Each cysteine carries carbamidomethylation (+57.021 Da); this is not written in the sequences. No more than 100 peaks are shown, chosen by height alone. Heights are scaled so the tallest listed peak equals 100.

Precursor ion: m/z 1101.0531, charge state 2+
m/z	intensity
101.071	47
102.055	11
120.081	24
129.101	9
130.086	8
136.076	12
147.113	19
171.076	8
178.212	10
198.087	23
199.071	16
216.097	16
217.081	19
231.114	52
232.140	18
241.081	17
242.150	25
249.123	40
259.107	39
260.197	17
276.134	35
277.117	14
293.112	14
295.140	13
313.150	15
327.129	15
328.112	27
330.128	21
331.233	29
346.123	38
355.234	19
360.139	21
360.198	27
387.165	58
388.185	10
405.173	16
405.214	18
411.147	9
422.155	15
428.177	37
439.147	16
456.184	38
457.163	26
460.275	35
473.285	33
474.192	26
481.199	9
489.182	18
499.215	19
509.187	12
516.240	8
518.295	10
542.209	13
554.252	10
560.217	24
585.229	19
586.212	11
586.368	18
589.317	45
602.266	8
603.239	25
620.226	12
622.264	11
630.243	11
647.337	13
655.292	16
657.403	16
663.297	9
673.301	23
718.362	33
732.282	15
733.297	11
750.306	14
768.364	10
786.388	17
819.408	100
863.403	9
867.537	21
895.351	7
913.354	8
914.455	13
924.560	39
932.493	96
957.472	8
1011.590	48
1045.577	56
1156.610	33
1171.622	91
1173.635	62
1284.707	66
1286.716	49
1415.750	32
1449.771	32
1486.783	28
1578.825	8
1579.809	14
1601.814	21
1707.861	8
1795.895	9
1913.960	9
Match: SSLPSQDAMLCSGPLAIIQGR
Conf.: 99%
Mods: only the fixed ones | Share of listed intensity explained: 26% | Bond coverage: 14 of 20 | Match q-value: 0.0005 | Observed mass: 2200.092 Da
Marked peaks: 101.071 Imm-Q; 232.140 y2; 295.140 internal PSQ-H2O; 313.150 internal PSQ; 355.234 internal IIQ; 360.198 y3; 428.177 internal PSQD; 473.285 y4; 499.215 internal PSQDA; 586.368 y5; 657.403 y6; 867.537 y8; 924.560 y9; 957.472 y18++; 1011.590 y10; 1171.622 y11; 1284.707 y12; 1415.750 y13; 1486.783 y14; 1601.814 y15; 1913.960 y18
Looks chimeric with: EFQSEEYLQIITEEEALK, 2+, precursor 1100.04. Ions: 147.113 y1; 260.197 y2; 277.117 b2; 331.233 y3; 405.173 b3; 460.275 y4; 589.317 y5; 718.362 y6; 819.408 y7; 913.354 b7; 932.493 y8; 1045.577 y9; 1173.635 y10; 1286.716 y11; 1449.771 y12; 1578.825 y13; 1707.861 y14

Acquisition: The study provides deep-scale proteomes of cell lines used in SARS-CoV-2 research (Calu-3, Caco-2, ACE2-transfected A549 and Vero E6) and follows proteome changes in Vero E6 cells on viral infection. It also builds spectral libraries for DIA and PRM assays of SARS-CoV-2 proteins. Proteolysis: trypsin. These spectra were measured on Orbitrap Fusion Lumos.